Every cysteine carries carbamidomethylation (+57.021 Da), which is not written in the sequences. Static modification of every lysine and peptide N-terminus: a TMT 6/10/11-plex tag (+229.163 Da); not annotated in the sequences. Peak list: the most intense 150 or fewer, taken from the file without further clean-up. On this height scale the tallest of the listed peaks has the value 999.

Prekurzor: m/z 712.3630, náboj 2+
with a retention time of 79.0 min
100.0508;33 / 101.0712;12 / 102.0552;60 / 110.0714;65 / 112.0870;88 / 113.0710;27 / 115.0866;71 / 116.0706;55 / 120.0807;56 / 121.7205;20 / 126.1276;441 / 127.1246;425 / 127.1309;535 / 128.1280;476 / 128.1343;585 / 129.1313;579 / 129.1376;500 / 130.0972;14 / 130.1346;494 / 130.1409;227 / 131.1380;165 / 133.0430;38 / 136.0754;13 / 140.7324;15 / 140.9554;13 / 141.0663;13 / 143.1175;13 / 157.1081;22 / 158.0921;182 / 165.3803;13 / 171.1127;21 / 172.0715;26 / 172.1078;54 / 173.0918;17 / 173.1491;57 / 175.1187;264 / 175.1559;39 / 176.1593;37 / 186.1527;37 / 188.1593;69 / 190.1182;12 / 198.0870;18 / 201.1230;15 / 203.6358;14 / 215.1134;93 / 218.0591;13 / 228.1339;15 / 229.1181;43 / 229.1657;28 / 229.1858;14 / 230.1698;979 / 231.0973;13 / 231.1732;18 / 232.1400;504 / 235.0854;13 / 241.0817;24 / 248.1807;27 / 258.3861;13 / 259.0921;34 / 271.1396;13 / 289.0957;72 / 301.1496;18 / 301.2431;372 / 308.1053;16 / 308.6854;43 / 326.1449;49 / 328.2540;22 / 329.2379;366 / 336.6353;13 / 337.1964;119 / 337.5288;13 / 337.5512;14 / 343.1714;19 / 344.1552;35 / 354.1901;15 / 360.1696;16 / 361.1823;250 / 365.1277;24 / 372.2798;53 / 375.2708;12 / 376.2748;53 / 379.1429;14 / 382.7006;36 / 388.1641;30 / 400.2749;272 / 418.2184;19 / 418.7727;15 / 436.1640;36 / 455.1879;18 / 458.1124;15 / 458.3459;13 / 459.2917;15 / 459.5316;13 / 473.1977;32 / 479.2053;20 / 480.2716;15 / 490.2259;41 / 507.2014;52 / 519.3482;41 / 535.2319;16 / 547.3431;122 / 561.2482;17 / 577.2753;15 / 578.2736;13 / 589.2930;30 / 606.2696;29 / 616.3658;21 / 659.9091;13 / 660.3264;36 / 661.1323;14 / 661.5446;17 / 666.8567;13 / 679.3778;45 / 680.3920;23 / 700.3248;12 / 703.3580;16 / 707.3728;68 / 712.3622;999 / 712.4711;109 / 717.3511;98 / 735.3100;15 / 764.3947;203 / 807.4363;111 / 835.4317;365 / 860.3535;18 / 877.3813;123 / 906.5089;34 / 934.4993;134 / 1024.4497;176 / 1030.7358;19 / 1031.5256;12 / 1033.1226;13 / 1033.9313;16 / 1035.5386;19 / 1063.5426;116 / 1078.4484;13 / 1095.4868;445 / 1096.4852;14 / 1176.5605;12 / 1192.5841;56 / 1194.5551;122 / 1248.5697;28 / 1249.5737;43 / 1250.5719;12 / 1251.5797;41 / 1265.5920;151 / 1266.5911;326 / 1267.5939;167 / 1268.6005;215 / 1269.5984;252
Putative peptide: VAFCGAVEEGR - very high, 99%
Calculated monoisotopic mass: 1422.7128 Da
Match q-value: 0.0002
Protein: Aldehyde dehydrogenase family 16 member A1 (Aldh16a1, Q571I9)
Observed mass: 1422.711 Da
Order not fixed by the main ion series: none
Ions assigned: 102.0552 is imm E, 112.0870 is imm R-NH3, 120.0807 is imm F, 126.1276 is reporter, 127.1246 is reporter, 127.1309 is reporter, 128.1280 is reporter, 128.1343 is reporter, 129.1313 is reporter, 129.1376 is reporter, 130.1346 is reporter, 130.1409 is reporter, 131.1380 is reporter, 133.0430 is imm C(cam), 143.1175 is int(AV-CO), 157.1081 is y1-H2O, 158.0921 is y1-NH3, 171.1127 is int(AV), 175.1187 is y1, 201.1230 is int(VE-CO), 215.1134 is y2-NH3, 218.0591 is int(CG), 228.1339 is int(GAV), 229.1181 is int(VE), 230.1698 is whole tag, 231.0973 is int(EE-CO), 231.1732 is whole tag 13C, 232.1400 is y2, 241.0817 is int(EE-H2O), 259.0921 is int(EE), 289.0957 is int(CGA), 301.2431 is a1, 308.1053 is int(FC), 329.2379 is b1, 343.1714 is y3-H2O, 344.1552 is y3-NH3, 361.1823 is y3, 365.1277 is int(FCG), 372.2798 is a2, 379.1429 is int(AFC), 388.1641 is int(CGAV), 400.2749 is b2, 436.1640 is int(AFCG), 473.1977 is y4-NH3, 490.2259 is y4, 519.3482 is a3, 547.3431 is b3, 589.2930 is y5, 660.3264 is y6, 679.3778 is a4, 700.3248 is y7-NH3, 703.3580 is precursor-H2O++, 707.3728 is b4, 712.3622 is precursor++, 717.3511 is y7, 764.3947 is b5, 807.4363 is a6, 835.4317 is b6, 860.3535 is y8-NH3, 877.3813 is y8, 906.5089 is a7, 934.4993 is b7, 1024.4497 is y9, 1063.5426 is b8, 1095.4868 is y10, 1096.4852 is y10 13C, 1192.5841 is b9

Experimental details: Sample source (organism): Mus musculus. Sample details: material: primary lung fibroblasts; tmt channels: control, hypoosmotic, hyperosmotic, low temperature, high temperature (duplicates) mixed in one run. The peptides result from digestion with trypsin. Peptides were fragmented with HCD and the spectra were recorded on Q Exactive.